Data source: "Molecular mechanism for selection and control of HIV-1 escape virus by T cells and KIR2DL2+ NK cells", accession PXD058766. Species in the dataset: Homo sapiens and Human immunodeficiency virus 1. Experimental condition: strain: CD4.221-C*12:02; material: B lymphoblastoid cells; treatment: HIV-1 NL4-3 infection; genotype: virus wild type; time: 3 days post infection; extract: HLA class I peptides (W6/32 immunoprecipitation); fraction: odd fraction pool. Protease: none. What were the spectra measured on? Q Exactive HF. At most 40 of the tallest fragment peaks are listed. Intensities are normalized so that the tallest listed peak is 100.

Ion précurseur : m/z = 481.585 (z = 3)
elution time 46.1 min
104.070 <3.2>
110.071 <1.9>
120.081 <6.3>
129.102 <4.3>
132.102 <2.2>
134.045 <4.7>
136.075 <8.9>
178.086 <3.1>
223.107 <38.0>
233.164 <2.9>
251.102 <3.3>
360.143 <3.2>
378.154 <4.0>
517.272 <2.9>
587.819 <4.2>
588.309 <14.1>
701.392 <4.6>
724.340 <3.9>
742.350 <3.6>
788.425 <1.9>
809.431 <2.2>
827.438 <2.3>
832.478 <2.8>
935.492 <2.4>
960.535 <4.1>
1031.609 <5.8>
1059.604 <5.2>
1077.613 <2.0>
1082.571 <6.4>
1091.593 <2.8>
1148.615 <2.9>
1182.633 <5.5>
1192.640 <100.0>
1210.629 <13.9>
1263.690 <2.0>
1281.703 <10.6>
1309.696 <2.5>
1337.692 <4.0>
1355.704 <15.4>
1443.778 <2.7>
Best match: SYTRFSLARQVD (secure, 99%)
PTMs: none
Chemical formula: C63H99N19O20
Matched intensity: 82%
Bonds covered: 11 of 11
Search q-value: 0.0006
Measured neutral mass: 1441.733 Da
Stretches of unproven order: none
Peak labels:
104.070 <3.2> [none]
110.071 <1.9> [none]
120.081 <6.3> [immonium F]
129.102 <4.3> [none]
132.102 <2.2> [none]
134.045 <4.7> [y1]
136.075 <8.9> [immonium Y]
178.086 <3.1> [none]
223.107 <38.0> [a2]
233.164 <2.9> [none]
251.102 <3.3> [b2]
360.143 <3.2> [none]
378.154 <4.0> [none]
517.272 <2.9> [y4]
587.819 <4.2> [y10-H2O 2+]
588.309 <14.1> [y5]
701.392 <4.6> [y6]
724.340 <3.9> [b6-H2O]
742.350 <3.6> [b6]
788.425 <1.9> [y7]
809.431 <2.2> [none]
827.438 <2.3> [none]
832.478 <2.8> [none]
935.492 <2.4> [y8]
960.535 <4.1> [none]
1031.609 <5.8> [none]
1059.604 <5.2> [none]
1077.613 <2.0> [none]
1082.571 <6.4> [b9]
1091.593 <2.8> [y9]
1148.615 <2.9> [none]
1182.633 <5.5> [a10]
1192.640 <100.0> [y10]
1210.629 <13.9> [b10]
1263.690 <2.0> [none]
1281.703 <10.6> [a11]
1309.696 <2.5> [b11]
1337.692 <4.0> [y11-H2O]
1355.704 <15.4> [y11]
1443.778 <2.7> [none]